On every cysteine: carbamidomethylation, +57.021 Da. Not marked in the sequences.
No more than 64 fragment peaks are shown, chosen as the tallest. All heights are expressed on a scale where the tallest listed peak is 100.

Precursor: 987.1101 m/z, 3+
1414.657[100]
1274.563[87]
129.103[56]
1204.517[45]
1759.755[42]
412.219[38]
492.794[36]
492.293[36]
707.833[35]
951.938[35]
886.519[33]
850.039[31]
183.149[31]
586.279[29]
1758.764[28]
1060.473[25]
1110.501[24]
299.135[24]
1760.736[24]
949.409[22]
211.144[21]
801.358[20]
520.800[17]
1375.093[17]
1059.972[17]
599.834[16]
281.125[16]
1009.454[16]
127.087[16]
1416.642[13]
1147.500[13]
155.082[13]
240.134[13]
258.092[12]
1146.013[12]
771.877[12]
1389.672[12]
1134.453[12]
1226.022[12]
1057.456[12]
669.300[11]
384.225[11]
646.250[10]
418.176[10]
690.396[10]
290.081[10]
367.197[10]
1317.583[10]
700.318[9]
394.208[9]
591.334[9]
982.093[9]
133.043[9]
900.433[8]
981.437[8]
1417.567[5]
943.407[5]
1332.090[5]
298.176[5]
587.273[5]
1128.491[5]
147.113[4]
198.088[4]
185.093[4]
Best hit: LPSNPCATTN(deam)ACEKPIGSCVTNPCGPR - 99%
Formula: C119H195N37O43S4
Mass error: -0.3 ppm
Bond coverage: 21 of 26
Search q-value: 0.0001
Source protein: Keratin, type I cuticular Ha3-II (KRT33B, Q14525)
Precursor neutral mass: 2958.308 Da
Identified fragments:
1414.657[100] [y13]
1274.563[87] [y23++]
129.103[56] [?]
1204.517[45] [y11]
1759.755[42] [?]
412.219[38] [b4]
492.794[36] [?]
492.293[36] [?]
707.833[35] [y13++]
951.938[35] [y17++]
886.519[33] [?]
850.039[31] [?]
183.149[31] [a2]
586.279[29] [y5]
1758.764[28] [?]
1060.473[25] [y9]
1110.501[24] [y20++]
299.135[24] [internal PSN]
1760.736[24] [?]
949.409[22] [y26+++]
211.144[21] [b2]
801.358[20] [y7]
520.800[17] [?]
1375.093[17] [y25++]
1059.972[17] [y19++]
599.834[16] [?]
281.125[16] [internal PSN-H2O]
1009.454[16] [y18++]
127.087[16] [internal GP-CO]
1416.642[13] [?]
1147.500[13] [y10]
155.082[13] [internal GP]
240.134[13] [?]
258.092[12] [internal PC]
1146.013[12] [y21++]
771.877[12] [y14++]
1389.672[12] [?]
1134.453[12] [?]
1226.022[12] [y22++]
1057.456[12] [b10]
669.300[11] [b6]
384.225[11] [a4]
646.250[10] [internal PCATTN(deam)]
418.176[10] [internal CEK]
690.396[10] [?]
290.081[10] [internal CE]
367.197[10] [?]
1317.583[10] [y12]
700.318[9] [y6]
394.208[9] [b4-H2O]
591.334[9] [?]
982.093[9] [?]
133.043[9] [imm(C(cam))]
900.433[8] [y8]
981.437[8] [parent-NH3+++]
1417.567[5] [b13]
943.407[5] [y17-NH3++]
1332.090[5] [?]
298.176[5] [b3]
587.273[5] [?]
1128.491[5] [b11]
147.113[4] [?]
198.088[4] [?]
185.093[4] [internal PS]

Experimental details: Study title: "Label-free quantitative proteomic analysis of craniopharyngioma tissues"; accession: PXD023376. Taxonomy: Homo sapiens. Sample details: material: tumor tissue; clinical group: adamantinomatous craniopharyngioma. The peptides result from digestion with trypsin. Instrument: Q Exactive Plus, HCD.